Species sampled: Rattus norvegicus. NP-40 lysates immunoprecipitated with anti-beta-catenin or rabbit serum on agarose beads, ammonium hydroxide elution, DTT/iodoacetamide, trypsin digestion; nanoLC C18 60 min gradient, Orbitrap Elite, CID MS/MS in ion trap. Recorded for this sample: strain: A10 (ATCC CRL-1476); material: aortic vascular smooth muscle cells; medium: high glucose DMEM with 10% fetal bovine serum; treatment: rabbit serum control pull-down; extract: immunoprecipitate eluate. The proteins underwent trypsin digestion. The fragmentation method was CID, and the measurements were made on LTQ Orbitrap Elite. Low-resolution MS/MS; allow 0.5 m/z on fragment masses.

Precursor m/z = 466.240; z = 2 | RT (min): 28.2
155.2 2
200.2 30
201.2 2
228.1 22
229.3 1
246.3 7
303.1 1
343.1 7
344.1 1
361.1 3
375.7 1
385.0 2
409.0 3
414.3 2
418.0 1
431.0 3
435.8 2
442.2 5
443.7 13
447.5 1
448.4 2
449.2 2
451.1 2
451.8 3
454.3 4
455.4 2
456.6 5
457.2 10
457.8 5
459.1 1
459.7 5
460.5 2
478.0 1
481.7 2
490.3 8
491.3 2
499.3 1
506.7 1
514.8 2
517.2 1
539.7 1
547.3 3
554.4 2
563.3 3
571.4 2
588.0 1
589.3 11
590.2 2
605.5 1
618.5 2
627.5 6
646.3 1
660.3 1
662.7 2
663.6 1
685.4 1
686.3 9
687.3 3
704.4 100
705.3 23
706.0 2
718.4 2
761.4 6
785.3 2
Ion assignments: 246.3: y2 +VK; 361.1: y3 +D; 490.3: y4 +E; 589.3: y5 +V; 704.4: y6 +D; 228.1: b2 +[+57.0215]-GL; 343.1: b3 +D; 442.2: b4 +V; 686.3: b6 +ED; 200.2: a2; 457.2: p-18(2+); 491.3: y4 M+1; 590.2: y5 M+1; 705.3: y6 M+1
Candidate: [+57.0215]-GLDVEDVK
Confidence: 80%
Neutral mass: 930.465 Da